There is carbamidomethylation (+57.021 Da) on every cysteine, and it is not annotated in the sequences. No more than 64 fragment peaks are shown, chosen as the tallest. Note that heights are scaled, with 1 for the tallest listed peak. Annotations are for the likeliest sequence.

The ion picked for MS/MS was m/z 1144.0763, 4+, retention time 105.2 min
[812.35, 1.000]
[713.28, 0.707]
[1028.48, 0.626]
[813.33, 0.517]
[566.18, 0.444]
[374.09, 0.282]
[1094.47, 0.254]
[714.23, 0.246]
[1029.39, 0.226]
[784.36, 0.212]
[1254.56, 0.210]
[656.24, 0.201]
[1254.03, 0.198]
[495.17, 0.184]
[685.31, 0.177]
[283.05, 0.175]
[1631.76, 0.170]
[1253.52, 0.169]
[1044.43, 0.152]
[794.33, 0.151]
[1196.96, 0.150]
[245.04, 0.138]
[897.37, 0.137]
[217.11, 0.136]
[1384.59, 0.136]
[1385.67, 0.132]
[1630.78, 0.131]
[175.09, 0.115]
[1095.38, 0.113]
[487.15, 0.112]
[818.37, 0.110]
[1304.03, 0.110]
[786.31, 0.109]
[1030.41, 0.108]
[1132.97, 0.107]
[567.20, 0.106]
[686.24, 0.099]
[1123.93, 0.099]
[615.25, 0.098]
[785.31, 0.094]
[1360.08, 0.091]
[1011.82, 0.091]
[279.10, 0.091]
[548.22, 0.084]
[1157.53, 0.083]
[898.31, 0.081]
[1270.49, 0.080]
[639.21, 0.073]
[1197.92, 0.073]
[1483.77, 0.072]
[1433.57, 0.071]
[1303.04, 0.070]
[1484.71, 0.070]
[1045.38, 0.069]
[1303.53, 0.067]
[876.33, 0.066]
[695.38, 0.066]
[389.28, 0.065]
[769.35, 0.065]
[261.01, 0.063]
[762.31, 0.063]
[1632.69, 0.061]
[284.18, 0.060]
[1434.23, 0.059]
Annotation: y1 at 175.09, y6 at 818.37, y8 at 1028.48, y10 at 1270.49, y11 at 1384.59, y12 at 1483.77, y13 at 1630.78, y18^2 at 1132.97, y19^2 at 1196.96, y20^2 at 1254.03, y21^2 at 1303.04, y22^2 at 1360.08, y23^2 at 1433.57, y31^3 at 1254.56, b2 at 279.10, b4 at 495.17, b5 at 566.18, b6 at 713.28, b7 at 812.35, b10 at 1094.47, b2-H2O at 261.01, b6-H2O at 695.38, b7-H2O at 794.33, a6 at 685.31, a7 at 784.36, b5-H2O or b10^2 at 548.22, b5 iso1 at 567.20, b6 iso1 at 714.23, b7 iso1 at 813.33, y8 iso1 at 1029.39, b10 iso1 at 1095.38, y11 iso1 at 1385.67, y12 iso1 at 1484.71
Best candidate: (fo)-LHTDAFVPGQPFELQFLVLENEYQVFVNNKPICQFAHR
Est. probability: 85%
Monoisotopic mass: 4572.2689 Da
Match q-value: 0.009

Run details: Protease: trypsin. Precursor fragmentation: HCD. Fragment m/z values are accurate only to about 0.5.